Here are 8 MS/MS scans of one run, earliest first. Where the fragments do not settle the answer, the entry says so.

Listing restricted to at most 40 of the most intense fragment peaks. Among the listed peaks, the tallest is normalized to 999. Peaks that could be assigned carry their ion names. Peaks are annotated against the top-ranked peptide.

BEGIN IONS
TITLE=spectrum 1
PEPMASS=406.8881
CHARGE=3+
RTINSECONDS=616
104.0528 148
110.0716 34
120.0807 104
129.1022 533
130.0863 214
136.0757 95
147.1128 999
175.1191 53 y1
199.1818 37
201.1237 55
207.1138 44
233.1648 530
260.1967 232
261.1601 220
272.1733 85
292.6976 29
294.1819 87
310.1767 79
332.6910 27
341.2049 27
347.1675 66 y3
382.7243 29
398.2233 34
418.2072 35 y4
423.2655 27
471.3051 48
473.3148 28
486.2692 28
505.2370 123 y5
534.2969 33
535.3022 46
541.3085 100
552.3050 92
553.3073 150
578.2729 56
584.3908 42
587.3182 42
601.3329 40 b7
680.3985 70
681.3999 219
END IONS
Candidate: GKGVTTGISAGDR (85%)
Mass error: +5.0 ppm | Matched intensity: 6% | Residues the ladder does not order: G1-G7, G11-D12

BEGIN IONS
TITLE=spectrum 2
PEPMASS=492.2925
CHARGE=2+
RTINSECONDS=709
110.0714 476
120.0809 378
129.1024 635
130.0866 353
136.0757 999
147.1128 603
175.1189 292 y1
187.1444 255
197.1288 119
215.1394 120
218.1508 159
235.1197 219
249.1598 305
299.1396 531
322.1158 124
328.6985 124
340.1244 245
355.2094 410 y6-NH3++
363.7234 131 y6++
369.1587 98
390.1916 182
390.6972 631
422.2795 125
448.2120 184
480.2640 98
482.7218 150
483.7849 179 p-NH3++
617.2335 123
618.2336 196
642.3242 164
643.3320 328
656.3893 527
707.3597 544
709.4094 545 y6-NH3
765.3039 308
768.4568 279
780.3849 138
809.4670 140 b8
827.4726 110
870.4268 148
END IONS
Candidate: SGLPLRGQR (35%)

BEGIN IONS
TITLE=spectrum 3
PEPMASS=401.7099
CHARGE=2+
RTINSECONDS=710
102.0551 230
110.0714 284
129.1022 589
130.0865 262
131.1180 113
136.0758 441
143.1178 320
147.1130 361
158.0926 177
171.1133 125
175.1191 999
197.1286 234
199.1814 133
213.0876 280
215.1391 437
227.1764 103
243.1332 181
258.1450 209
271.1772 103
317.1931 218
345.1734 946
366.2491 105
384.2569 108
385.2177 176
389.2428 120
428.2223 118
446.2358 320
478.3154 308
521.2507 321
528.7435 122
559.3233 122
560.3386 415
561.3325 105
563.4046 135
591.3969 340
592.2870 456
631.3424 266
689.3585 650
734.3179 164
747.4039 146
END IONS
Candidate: no reliable match

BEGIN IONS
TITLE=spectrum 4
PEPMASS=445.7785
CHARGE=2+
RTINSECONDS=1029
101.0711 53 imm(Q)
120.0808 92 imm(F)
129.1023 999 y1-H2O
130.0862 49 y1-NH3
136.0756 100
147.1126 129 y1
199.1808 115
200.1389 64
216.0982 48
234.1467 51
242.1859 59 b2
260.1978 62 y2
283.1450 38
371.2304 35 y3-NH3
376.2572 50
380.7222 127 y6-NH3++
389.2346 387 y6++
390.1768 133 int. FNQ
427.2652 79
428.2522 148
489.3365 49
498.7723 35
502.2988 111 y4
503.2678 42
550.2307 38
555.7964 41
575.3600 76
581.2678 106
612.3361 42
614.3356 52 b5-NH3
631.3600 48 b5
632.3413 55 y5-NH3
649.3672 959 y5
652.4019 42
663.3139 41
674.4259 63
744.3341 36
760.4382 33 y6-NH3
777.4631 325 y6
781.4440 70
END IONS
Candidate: IKFNQLK (90%)
Mass error: +4.4 ppm | Matched intensity: 73% | Residues the ladder does not order: N4-Q5

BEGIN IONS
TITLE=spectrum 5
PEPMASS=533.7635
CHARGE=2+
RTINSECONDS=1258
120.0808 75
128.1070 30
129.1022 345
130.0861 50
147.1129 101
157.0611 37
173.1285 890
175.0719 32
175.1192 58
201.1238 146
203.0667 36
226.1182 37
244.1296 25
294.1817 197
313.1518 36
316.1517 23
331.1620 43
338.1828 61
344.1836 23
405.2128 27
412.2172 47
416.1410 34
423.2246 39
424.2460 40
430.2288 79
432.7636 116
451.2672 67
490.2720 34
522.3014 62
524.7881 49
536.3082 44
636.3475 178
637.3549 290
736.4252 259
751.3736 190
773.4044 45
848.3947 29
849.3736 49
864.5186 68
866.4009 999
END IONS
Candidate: no reliable match
Part of the spectrum fits: SDKVTLEFK (2+, m/z 533.79): y1 147.11, b2 203.07, y2 294.18, b3 331.16, y3 423.22, b4 430.23, y4 536.31, y5 637.35, y6 736.43, b7 773.40, y7 864.52

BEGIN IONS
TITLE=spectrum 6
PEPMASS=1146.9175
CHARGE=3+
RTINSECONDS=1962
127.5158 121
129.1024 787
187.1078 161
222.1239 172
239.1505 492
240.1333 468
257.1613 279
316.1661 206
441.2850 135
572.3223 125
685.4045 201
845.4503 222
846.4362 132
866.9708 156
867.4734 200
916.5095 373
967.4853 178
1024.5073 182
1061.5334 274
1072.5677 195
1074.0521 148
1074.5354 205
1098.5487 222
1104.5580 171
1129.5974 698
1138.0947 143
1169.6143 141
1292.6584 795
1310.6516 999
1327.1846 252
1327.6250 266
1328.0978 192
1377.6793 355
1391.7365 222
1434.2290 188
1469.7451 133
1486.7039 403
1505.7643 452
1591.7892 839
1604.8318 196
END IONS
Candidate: unassigned

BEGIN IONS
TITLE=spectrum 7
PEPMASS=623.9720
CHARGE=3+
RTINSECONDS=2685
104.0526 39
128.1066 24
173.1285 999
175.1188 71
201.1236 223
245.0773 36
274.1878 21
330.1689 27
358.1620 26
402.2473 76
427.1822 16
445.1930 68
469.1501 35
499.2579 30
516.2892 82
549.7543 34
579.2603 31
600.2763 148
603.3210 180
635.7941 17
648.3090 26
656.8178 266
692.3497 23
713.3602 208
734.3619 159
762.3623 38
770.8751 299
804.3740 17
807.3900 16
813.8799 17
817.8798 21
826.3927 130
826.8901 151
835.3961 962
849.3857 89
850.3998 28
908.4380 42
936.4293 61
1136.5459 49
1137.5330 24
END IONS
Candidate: none found

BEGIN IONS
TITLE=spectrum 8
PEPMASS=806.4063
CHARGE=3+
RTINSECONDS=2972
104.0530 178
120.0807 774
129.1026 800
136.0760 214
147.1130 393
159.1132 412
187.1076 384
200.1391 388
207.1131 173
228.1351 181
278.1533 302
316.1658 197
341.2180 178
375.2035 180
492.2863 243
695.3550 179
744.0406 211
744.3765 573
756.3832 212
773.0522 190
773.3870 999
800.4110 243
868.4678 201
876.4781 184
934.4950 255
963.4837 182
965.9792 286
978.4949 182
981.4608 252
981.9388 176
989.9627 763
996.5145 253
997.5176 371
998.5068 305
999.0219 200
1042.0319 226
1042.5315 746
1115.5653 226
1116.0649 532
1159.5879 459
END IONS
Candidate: unassigned

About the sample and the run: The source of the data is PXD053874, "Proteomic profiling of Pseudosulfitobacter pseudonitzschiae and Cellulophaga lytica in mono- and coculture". Species listed for the study: Cellulophaga lytica and Pseudosulfitobacter pseudonitzschiae. Sample details: material: cells from agar colonies; medium: RMAR agar (1.2% agar). The digestion used trypsin. Recorded with HCD fragmentation (instrument: Orbitrap Exploris 480).